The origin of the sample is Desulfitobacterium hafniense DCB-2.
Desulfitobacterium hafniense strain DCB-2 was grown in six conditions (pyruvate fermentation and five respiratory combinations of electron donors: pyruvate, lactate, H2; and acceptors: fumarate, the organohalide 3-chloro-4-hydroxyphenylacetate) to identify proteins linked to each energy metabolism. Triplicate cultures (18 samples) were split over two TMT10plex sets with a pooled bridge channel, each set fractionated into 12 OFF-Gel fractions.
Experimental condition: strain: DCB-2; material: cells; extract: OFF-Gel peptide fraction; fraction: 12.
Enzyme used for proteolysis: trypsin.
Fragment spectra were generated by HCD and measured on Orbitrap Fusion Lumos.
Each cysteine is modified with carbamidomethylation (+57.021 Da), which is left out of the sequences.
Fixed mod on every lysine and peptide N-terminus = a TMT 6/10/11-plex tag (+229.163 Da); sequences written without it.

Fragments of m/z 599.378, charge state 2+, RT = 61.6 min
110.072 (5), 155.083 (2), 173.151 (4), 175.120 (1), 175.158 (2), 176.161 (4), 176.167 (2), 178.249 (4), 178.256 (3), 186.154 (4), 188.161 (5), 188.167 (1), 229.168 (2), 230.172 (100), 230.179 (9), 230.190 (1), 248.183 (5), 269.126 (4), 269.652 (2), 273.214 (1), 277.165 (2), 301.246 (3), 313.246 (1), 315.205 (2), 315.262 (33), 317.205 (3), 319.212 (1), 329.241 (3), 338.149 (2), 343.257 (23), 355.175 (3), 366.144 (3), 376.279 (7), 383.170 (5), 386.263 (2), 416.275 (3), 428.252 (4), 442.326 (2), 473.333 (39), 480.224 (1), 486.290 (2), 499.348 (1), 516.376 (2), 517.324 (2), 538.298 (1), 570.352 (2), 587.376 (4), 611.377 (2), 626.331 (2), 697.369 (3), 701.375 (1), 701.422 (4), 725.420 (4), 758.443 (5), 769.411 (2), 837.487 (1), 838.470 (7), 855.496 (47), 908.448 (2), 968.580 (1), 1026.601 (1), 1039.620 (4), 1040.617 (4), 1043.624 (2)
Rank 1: IPGNNPK
Match confidence: confident
Theoretical neutral mass: 1196.7283 Da | Share of listed intensity explained: 72% | Cleavages seen: 6 of 6 | Neutral mass: 1196.741 Da | Cleavage: one end was not made by the enzyme
Ion assignments:
mz,ion
155.08,int. PG
230.17,whole tag
269.13,int. PGN
315.26,a1
343.26,b1
376.28,y1
383.17,int. PGNN
428.25,y6++
473.33,y2
480.22,int. PGNNP
570.35,y3-NH3
587.38,y3
611.38,b4
701.42,y4
725.42,b5
758.44,y5
838.47,y6-NH3
855.50,y6